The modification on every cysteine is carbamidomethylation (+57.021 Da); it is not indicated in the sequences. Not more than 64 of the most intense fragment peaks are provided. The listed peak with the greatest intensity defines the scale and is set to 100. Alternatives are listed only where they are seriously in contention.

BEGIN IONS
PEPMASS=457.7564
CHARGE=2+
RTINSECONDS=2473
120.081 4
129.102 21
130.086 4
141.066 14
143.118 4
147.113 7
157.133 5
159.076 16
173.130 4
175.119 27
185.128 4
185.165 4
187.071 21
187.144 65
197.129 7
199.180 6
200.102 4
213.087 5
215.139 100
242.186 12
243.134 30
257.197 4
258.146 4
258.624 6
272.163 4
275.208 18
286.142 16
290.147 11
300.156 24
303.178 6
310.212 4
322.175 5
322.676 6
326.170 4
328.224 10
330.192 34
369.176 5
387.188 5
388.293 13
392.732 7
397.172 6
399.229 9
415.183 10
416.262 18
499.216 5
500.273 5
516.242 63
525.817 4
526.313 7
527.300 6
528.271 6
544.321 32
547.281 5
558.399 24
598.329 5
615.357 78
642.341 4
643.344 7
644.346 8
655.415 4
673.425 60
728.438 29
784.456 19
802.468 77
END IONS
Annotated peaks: 175.12 [y1 +R], 303.18 [y2 +Q], 416.26 [y3 +L], 544.32 [y4 +Q], 615.36 [y5 +A], 728.44 [y6 +I], 187.07 [b2 +GE], 300.16 [b3 +I], 526.31 [y4-H2O], 598.33 [y5-NH3], 159.08 [a2], 272.16 [a3]
Sequence: GEIAQLQR (prob. 99%)
Molecular formula: C38H67N13O13 | Error: +0.1 ppm | Intensity explained: 26% | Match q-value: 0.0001 | Organism: Mycobacterium tuberculosis | Precursor neutral mass: 913.498 Da | Order taken from the database: G1-E2
Likely co-fragmented peptide: IEDGLLKK, charge 2, m/z 458.28; its peaks: 147.11 [y1], 243.13 [b2], 275.21 [y2], 388.29 [y3], 415.18 [b4], 528.27 [b5], 558.40 [y5], 673.43 [y6], 802.47 [y7]

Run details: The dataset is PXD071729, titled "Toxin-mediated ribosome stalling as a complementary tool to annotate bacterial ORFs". Sample organism: Mycobacterium tuberculosis H37Rv. The protein sample was treated with trypsin for digestion. The mass spectrometer used for acquisition was Orbitrap Eclipse.